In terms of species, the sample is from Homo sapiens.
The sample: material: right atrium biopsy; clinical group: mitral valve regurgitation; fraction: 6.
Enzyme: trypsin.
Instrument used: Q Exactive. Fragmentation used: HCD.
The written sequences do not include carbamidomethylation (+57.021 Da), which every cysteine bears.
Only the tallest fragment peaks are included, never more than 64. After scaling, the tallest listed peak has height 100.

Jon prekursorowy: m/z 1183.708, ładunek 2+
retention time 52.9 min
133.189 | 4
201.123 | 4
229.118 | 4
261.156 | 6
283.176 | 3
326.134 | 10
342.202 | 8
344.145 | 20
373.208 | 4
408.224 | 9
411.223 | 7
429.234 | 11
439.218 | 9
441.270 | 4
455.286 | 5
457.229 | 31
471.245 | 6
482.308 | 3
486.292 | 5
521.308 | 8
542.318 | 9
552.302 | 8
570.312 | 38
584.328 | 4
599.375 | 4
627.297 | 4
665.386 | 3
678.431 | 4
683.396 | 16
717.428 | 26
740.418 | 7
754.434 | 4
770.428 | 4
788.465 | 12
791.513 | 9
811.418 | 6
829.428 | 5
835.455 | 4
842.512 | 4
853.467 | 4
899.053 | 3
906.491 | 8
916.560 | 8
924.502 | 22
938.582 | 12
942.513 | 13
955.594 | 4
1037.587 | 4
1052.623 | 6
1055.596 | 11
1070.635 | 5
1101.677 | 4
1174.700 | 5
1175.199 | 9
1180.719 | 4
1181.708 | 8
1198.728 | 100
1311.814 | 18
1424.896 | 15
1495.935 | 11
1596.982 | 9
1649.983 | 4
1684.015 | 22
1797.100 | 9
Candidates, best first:
1. EVDILISTALIPGKKAPVLFNK (confidence 0.99)
Modifications: none
Share of listed intensity explained: 83%
Cleavages seen: 17 of 21
Order taken from the database: E1-V2, G13-K14, P17-V18, N21-K22
Interpreted peaks: 261.16 is y2 | 408.22 is y3 | 521.31 is y4 | 717.43 is y6 | 788.47 is y7 | 916.56 is y8 | 1101.68 is y10 | 1198.73 is y11 | 1311.81 is y12 | 1424.90 is y13 | 1495.94 is y14 | 1596.98 is y15 | 1684.02 is y16 | 842.51 is y16 2+ | 1797.10 is y17 | 899.05 is y17 2+ | 955.59 is y18 2+ | 229.12 is b2 | 344.15 is b3 | 457.23 is b4 | 570.31 is b5 | 683.40 is b6 | 770.43 is b7 | 942.51 is b9 | 1055.60 is b10 | 1649.98 is b16 | 1181.71 is y11-NH3 | 326.13 is b3-H2O | 439.22 is b4-H2O | 552.30 is b5-H2O | 665.39 is b6-H2O | 853.47 is b8-H2O | 924.50 is b9-H2O | 1037.59 is b10-H2O | 201.12 is a2 | 429.23 is a4 | 542.32 is a5 | 1174.70 is p-H2O 2+ | 1175.20 is p-NH3 2+ | 283.18 is int. PGK | 342.20 is int. DIL | 373.21 is int. ISTA | 441.27 is int. VDIL | 455.29 is int. DILI | 482.31 is int. PGKKA